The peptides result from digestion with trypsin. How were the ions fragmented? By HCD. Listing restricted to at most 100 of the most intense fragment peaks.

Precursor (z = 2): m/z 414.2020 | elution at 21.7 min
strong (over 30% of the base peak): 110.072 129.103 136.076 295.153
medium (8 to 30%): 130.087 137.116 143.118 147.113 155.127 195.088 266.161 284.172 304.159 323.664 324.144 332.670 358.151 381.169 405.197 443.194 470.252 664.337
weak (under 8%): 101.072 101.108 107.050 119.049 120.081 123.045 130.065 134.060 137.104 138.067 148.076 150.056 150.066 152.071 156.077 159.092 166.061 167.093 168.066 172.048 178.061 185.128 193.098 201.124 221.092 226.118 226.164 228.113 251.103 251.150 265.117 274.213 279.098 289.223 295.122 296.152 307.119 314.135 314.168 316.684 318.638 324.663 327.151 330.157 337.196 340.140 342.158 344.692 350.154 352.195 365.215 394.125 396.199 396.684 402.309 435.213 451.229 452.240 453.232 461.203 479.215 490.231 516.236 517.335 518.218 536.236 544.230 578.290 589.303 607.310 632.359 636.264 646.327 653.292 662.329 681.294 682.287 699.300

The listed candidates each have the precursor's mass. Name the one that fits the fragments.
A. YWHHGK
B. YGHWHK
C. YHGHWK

Result: B, YGHWHK. Matched b and y ions stand at 5 for A, 11 for B and 6 for C.

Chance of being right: 0.95
Explained peaks: 101.11 = K immonium, 110.07 = H immonium, 129.10 = y1-H2O, 130.09 = y1-NH3, 136.08 = Y immonium, 147.11 = y1, 159.09 = W immonium, 167.09 = int GH-CO, 193.10 = a2, 195.09 = int GH, 221.09 = b2, 266.16 = y2-H2O, 284.17 = y2, 296.15 = int HW-CO, 304.16 = y4^2, 324.14 = int HW, 330.16 = a3, 332.67 = y5^2, 340.14 = b3-H2O, 358.15 = b3, 381.17 = int GHW, 405.20 = precursor-H2O^2, 452.24 = y3-H2O, 461.20 = int HWH, 470.25 = y3, 516.24 = a4, 544.23 = b4, 589.30 = y4-H2O, 607.31 = y4, 653.29 = a5, 664.34 = y5, 681.29 = b5